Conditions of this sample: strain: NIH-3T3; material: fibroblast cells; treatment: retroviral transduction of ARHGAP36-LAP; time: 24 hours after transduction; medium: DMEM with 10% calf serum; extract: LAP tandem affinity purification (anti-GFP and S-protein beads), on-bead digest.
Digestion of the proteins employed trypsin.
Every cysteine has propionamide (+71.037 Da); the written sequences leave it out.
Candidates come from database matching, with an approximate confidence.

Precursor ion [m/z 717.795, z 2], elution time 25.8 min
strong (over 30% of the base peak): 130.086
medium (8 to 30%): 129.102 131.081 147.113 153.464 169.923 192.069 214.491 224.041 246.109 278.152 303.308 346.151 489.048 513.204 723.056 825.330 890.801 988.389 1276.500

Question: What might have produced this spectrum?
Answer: ASSSNYCNQMMK, very high

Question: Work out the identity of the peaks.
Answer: 147.113: y1 +K, 278.152: y2 +M, 825.330: y6, 988.389: y7 +Y, 1276.500: y10 +SSN, 246.109: b3 +ASS, 129.102: y1-H2O, 130.086: y1-NH3, 131.081: a2

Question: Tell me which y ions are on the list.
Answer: y1, y2, y6, y7 and y10.

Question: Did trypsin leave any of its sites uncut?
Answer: No, none.

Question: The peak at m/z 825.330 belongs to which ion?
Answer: The ion y6 accounts for m/z 825.330: the last 6 residues (CNQMMK), charge 1+.